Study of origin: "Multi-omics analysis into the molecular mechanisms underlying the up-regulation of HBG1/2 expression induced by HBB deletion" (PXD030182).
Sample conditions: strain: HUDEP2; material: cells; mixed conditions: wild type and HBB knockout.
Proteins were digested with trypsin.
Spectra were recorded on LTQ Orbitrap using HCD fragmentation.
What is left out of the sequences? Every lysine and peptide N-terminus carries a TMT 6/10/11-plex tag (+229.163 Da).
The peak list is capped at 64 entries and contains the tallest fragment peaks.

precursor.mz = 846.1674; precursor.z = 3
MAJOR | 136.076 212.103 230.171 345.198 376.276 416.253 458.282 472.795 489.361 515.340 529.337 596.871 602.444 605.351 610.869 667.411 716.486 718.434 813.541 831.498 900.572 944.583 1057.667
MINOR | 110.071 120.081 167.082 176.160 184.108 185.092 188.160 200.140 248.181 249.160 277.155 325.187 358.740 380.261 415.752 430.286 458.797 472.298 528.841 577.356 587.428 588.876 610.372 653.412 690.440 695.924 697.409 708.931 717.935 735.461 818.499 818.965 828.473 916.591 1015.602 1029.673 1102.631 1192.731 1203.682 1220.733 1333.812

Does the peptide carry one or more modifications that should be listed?
None.

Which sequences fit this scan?
1. KEDLIYLTSDSPNILK (99%)

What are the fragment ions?
y1 376.276 | y2 489.361 | y3 602.444 | y4 716.486 | y5 813.541 | y6 900.572 | y7 1015.602 | y8 1102.631 | y9 1203.682 | b1 587.428 | b2 2+ 358.740 | b3 831.498 | b3 2+ 416.253 | b4 944.583 | b4 2+ 472.795 | b5 1057.667 | b5 2+ 529.337 | b6 1220.733 | b6 2+ 610.869 | b7 1333.812 | b7 2+ 667.411 | b8 2+ 717.935 | b10 2+ 818.965 | b8-H2O 2+ 708.931 | a4 916.591 | a5 1029.673 | a6 1192.731 | int. SP-H2O 167.082 | int. PN-CO 184.108 | int. SP 185.092 | int. PN 212.103 | int. IY-CO 249.160 | int. IY 277.155 | int. PNI 325.187 | imm. Y 136.076 | cleaved tag 230.171

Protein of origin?
tRNA methyltransferase 10 homolog A (TRMT10A, Q8TBZ6), residues 180 to 195.

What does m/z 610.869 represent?
m/z 610.869 is identified as b6 2+, representing the first 6 residues (KEDLIY), charge 2+.